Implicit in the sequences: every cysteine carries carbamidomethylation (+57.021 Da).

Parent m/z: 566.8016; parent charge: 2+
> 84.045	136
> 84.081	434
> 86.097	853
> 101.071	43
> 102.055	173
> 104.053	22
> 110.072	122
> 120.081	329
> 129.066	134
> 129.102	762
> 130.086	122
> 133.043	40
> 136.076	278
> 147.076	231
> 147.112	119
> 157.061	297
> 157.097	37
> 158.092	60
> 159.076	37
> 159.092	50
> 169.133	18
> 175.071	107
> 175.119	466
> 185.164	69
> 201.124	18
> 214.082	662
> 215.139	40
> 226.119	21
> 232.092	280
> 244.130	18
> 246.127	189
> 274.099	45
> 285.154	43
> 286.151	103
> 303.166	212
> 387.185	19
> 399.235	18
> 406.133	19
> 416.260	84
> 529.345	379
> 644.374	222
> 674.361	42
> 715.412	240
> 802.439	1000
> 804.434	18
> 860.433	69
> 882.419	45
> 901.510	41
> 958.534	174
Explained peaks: y_1 at 175.119 | y_3 at 416.260 | y_4 at 529.345 | y_5 at 644.374 | y_6 at 715.412 | y_7 at 802.439 | y_8 at 901.510 | y_9 at 958.534 | b_2 at 175.071 | b_3 at 232.092 | y_1-NH3 at 158.092 | y_2-NH3 at 286.151 | y_3-NH3 at 399.235 | b_2-H2O at 157.061 | b_3-H2O at 214.082 | a_2 at 147.076 | int GV-CO at 129.102 | int GV at 157.097 | int SA at 159.076 | int SGV-H2O at 226.119 | int SGV at 244.130 | int SADI at 387.185 | imm Q-NH3 at 84.045 | imm L/I at 86.097 | imm Q at 101.071
Candidate: SSGVSADILQR
P(correct): 0.99
Could also be: -
Modifications: none
Chemical formula: C46H81N15O18
Calculated mass: 1131.5884 Da
Bonds covered: 8 of 10
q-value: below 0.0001
Order not fixed by the main ion series: L9-Q10

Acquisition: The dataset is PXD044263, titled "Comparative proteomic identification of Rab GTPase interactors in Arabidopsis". The biological material was derived from Arabidopsis thaliana. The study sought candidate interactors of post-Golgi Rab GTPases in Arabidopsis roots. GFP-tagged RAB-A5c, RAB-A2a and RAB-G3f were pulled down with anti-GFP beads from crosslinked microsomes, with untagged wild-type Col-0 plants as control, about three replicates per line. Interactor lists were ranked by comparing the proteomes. Experimental condition: strain: Col-0; material: roots; treatment: naphthyl acetic acid; dose: 5 µM; time: 3 days after treatment (17 days growth); medium: 0.3x Murashige and Skoog, 1% sucrose, liquid; extract: anti-GFP co-immunoprecipitation of crosslinked microsomes. Protease: trypsin. These spectra were measured on Q Exactive.